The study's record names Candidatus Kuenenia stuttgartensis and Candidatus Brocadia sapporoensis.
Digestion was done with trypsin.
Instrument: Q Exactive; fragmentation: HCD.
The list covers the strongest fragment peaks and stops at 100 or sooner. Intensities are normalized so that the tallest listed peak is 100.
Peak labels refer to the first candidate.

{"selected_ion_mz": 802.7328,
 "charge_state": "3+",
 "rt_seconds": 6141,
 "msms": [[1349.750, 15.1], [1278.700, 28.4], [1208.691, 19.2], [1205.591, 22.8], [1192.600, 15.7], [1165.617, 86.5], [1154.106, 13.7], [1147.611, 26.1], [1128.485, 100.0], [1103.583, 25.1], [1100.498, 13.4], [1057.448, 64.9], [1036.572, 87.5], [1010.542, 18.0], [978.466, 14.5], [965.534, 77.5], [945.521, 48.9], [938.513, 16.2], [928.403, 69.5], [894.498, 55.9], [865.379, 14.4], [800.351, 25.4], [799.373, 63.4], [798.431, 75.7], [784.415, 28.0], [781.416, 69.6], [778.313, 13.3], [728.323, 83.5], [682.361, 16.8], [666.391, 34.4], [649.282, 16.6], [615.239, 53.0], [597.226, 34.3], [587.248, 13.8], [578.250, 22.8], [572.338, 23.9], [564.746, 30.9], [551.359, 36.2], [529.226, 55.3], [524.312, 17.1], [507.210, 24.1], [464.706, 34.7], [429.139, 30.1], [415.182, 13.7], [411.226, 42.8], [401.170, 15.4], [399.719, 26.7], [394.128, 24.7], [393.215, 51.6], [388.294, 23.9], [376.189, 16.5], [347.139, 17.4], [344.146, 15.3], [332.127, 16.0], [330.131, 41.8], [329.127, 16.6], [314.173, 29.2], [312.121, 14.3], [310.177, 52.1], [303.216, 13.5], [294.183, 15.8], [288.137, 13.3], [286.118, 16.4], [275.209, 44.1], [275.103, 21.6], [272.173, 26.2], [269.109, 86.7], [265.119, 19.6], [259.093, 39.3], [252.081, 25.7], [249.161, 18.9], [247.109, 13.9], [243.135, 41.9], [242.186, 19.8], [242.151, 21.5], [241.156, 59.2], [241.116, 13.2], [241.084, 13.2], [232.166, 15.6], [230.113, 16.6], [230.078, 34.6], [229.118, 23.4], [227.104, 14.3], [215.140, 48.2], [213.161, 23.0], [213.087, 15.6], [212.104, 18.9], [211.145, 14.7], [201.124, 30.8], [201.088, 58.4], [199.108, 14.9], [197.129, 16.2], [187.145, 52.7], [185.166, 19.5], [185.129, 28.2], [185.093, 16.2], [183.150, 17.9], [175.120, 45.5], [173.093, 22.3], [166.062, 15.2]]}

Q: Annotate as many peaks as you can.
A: 173.093 [internal-AE-CO]; 185.129 [internal-LA]; 185.166 [internal-VL-CO]; 201.088 [internal-AE]; 201.124 [internal-ID-CO]; 213.161 [internal-VL]; 215.140 [internal-IE-CO]; 229.118 [internal-ID]; 241.084 [internal-EE-H2O]; 241.116 [a2]; 242.186 [internal-LK]; 243.135 [internal-IE]; 259.093 [internal-EE]; 269.109 [b2]; 275.209 [y2]; 312.121 [internal-AEE-H2O]; 314.173 [internal-LAE]; 329.127 [internal-C(+57.02)SV-H2O]; 330.131 [internal-AEE]; 344.146 [internal-IDD]; 347.139 [internal-C(+57.02)SV]; 388.294 [y3]; 394.128 [internal-DDY]; 401.170 [internal-AEEA]; 415.182 [internal-AIDD]; 429.139 [b3]; 464.706 [b8²⁺]; 507.210 [internal-IDDY]; 529.226 [b9²⁺]; 551.359 [y4]; 564.746 [b10²⁺]; 587.248 [a5]; 597.226 [b5-H2O]; 615.239 [b5]; 666.391 [y5]; 728.323 [b6]; 781.416 [y6]; 894.498 [y7]; 928.403 [b8]; 965.534 [y8]; 1036.572 [y9]; 1057.448 [b9]; 1100.498 [a10]; 1128.485 [b10]; 1147.611 [y10-H2O]; 1165.617 [y10]; 1278.700 [y11]; 1349.750 [y12]

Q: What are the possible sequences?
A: MHC(+57.02)SVLAEEAIEAAIDDYLKK
Estimated confidence: very high, 99%

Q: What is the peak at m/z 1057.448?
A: At m/z 1057.448 the ion is b9, which denotes the first 9 residues (MHCSVLAEE), charge 1+.

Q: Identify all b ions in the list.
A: b2, b3, b5, b6, b8, b9 and b10.

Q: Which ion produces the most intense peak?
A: At m/z 1128.485 the ion is b10, which denotes the first 10 residues (MHCSVLAEEA), charge 1+.